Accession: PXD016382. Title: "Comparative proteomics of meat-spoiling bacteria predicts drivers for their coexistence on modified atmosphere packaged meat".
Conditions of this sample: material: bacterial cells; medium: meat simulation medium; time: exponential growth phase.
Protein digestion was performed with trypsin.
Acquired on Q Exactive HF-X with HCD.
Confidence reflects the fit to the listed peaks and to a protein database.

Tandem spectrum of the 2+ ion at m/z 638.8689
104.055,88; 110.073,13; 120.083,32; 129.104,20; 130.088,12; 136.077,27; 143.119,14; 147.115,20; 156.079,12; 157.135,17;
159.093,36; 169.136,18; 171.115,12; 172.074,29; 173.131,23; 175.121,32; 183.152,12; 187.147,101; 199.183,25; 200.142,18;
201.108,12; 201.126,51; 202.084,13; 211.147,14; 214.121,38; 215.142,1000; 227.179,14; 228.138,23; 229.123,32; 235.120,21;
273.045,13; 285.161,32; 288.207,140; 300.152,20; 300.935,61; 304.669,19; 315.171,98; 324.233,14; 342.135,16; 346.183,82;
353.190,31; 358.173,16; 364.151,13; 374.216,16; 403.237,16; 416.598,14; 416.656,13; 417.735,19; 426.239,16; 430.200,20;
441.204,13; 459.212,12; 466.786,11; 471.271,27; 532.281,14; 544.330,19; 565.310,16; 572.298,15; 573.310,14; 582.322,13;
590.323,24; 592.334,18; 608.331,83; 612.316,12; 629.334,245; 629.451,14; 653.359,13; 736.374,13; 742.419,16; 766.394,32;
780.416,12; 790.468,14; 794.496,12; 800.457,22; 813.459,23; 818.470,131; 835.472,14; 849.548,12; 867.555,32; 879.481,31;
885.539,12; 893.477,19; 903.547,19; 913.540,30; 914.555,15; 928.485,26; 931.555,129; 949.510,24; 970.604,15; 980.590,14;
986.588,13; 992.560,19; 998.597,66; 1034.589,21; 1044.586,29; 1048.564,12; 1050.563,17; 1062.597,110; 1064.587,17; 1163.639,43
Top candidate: HPM[+15.9949]ILPIIMPV
Est. probability: 98%
Close rivals: nothing close
Chemical formula: C60H101N13O13S2
Theoretical neutral mass: 1275.7083 Da
Share of listed intensity explained: 51%
Backbone bonds with an ion: 5 of 10
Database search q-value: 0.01
Measured neutral mass: 1275.723 Da
Residues the ladder does not order: H1-P2, M3-L5, P6-I7, P10-V11
Identified fragments: 215.142: y2, 346.183: y3, 235.120: b2, 608.331: b5, 304.669: b5 2+, 818.470: b7, 931.555: b8, 1062.597: b9, 364.151: b3-H2O, 544.330: b5-CH4SO, 590.323: b5-H2O, 800.457: b7-H2O, 867.555: b8-CH4SO, 913.540: b8-H2O, 998.597: b9-CH4SO, 1044.586: b9-H2O, 183.152: internal LP-CO, 199.183: internal IL-CO, 211.147: internal LP, 227.179: internal IL, 324.233: internal ILP, 374.216: internal M[+15.9949]IL, 471.271: internal PM[+15.9949]IL, 104.055: imm. M, 110.073: imm. H